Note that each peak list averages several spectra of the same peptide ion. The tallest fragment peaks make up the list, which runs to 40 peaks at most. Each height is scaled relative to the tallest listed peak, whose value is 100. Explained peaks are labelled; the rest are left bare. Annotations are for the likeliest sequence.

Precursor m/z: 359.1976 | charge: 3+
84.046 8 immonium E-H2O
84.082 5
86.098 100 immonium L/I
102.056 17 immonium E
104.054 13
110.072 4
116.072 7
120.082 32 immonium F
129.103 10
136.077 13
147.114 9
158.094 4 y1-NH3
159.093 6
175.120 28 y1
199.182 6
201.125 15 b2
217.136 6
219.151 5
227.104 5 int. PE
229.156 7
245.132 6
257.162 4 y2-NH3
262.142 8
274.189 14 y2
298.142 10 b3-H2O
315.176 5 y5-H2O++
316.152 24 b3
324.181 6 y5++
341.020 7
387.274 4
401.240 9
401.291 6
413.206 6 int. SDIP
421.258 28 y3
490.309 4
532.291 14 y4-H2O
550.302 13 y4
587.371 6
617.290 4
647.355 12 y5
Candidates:
  ISDIPEFVR | 99%
Formula: C49H78N12O15 | Theoretical neutral mass: 1074.5710 Da | Source protein: Aspartate ammonia-lyase (aspA, P0AC38) | Residues: 41-49 | Species: Escherichia coli

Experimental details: Source organism: Escherichia coli. These are HCD spectra.